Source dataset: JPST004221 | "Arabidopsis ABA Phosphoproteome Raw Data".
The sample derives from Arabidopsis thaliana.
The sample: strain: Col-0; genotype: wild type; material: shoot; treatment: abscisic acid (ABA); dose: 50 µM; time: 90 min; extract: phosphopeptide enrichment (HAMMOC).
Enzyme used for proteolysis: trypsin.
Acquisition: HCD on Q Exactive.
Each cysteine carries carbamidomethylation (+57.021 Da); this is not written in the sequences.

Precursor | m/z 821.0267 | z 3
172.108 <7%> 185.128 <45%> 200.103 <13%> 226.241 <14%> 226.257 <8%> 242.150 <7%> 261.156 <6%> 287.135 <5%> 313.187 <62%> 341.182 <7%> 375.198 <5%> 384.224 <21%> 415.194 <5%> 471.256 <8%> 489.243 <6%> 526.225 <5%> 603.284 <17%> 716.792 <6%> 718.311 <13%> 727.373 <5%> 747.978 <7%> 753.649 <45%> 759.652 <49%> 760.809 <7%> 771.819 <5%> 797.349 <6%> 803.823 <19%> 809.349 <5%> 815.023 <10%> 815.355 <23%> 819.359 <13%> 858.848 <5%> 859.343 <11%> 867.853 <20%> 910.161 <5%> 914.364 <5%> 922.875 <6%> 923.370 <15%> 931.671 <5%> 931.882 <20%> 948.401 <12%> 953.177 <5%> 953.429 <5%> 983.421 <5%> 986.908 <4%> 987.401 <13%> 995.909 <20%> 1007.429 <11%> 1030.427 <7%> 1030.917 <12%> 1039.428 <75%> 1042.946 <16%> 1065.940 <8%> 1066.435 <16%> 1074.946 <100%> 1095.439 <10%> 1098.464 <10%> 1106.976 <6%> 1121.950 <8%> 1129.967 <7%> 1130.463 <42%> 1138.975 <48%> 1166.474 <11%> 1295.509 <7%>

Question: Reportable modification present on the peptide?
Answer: Yes, it has oxidation on M14.

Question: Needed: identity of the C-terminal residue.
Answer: Lysine (K)

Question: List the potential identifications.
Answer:
#1 AIQASQQQSSHEAM(+15.99)ETDNNNNK (99%)

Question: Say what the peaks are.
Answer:
1074.946 → y19^2
1039.428 → y18^2
313.187 → b3
759.652 → y20^3
1138.975 → y20^2
185.128 → b2
1130.463 → y20-NH3^2
815.355 → precursor-NH3^3
384.224 → b4
931.882 → y16^2
867.853 → y15^2
995.909 → y17^2
803.823 → y14^2
603.284 → y5
1042.946 → y19-CH4SO^2
1066.435 → y19-NH3^2
923.370 → y16-NH3^2
987.401 → y17-NH3^2
819.359 → y7
718.311 → y6
200.103 → internal QA
1030.917 → y18-NH3^2
948.401 → y8
859.343 → y15-NH3^2
1007.429 → y18-CH4SO^2
1166.474 → y10
1095.439 → y9
815.023 → precursor-H2O^3
471.256 → b5
1065.940 → y19-H2O^2
172.108 → internal QA-CO
1129.967 → y20-H2O^2
1030.427 → y18-H2O^2
1295.509 → y11
242.150 → internal IQ
716.792 → y12^2
261.156 → y2
797.349 → y21^3
489.243 → y4
1106.976 → y20-CH4SO^2
922.875 → y16-H2O^2
415.194 → internal QASQ
375.198 → y3
727.373 → b7
858.848 → y15-H2O^2
771.819 → y14-CH4SO^2
287.135 → internal QAS